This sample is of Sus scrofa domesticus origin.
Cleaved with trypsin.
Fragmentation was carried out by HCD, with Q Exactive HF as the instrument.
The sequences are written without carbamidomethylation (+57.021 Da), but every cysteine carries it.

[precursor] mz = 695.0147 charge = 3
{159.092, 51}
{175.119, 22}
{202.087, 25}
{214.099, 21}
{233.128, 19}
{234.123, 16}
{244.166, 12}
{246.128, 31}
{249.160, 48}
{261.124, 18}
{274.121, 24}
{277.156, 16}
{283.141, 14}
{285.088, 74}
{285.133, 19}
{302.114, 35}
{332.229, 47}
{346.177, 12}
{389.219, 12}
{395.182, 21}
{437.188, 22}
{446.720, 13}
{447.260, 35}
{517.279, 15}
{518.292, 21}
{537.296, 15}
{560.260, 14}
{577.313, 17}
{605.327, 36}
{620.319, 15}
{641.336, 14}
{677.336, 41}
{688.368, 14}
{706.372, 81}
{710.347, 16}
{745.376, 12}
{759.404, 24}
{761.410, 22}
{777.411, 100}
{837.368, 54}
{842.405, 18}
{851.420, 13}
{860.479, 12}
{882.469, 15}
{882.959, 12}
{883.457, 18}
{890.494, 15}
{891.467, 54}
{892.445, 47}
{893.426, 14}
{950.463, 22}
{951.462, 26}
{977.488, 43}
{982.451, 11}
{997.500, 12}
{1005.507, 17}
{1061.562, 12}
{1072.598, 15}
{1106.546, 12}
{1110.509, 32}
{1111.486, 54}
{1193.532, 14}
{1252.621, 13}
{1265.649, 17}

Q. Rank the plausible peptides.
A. {"WDPYKQGFGNIATSADGKK": 0.99}

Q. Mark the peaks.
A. 159.092 (imm(W)); 274.121 (a2); 302.114 (b2); 332.229 (y3); 389.219 (internal PYK); 447.260 (y4); 517.279 (internal PYKQ); 518.292 (y5); 605.327 (y6); 688.368 (y7-H2O); 706.372 (y7); 759.404 (y8-H2O); 761.410 (y15++); 777.411 (y8); 882.469 (y17-H2O++); 882.959 (y17-NH3++); 883.457 (y17-NH3++ isotope); 890.494 (y9); 891.467 (y17++); 1061.562 (y11); 1193.532 (b10); 1265.649 (y13)

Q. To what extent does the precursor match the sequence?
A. The m/z calculates to 695.0130, so the error is +2.5 ppm.